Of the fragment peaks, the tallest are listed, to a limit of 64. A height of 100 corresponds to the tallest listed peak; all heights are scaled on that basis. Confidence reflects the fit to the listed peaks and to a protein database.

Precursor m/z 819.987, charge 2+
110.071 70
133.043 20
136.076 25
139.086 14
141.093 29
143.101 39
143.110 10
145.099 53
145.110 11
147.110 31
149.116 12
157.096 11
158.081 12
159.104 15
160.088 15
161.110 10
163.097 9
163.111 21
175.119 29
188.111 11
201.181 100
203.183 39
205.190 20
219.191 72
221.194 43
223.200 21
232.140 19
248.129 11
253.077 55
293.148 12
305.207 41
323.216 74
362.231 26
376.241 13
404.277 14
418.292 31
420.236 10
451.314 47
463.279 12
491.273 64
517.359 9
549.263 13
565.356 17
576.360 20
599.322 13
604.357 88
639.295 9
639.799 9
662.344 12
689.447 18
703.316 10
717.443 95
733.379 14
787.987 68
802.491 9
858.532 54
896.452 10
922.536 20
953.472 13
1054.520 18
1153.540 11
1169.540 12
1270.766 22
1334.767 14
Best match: (itraq8)-GELLPM(ox)INK(itraq8) (0.99)
PTMs: an iTRAQ 8-plex tag on the N-terminus, oxidation on M6 and an iTRAQ 8-plex tag on K9
Calculated mass: 1637.9636 Da
Share of listed intensity explained: 30%
Bonds covered: 6 of 8
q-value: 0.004
Taxon: Penaeus vannamei
Observed mass: 1637.959 Da
Residues the ladder does not order: P5-I7
Peak annotations:
* 717.443 = b4
* 604.357 = b3
* 787.987 = prec-64(2+)
* 491.273 = b2
* 858.532 = y5-64
* 451.314 = y1
* 362.231 = b1
* 922.536 = y5
* 576.360 = a3
* 689.447 = a4
* 565.356 = y2
* 463.279 = a2

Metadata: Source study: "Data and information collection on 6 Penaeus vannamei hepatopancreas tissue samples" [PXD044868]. Origin (species): Penaeus vannamei. The sample: material: hepatopancreas; treatment: white spot syndrome virus infection; time: 12 h post infection. The proteins had been digested by trypsin. Mass spectrometer used: Q Exactive HF.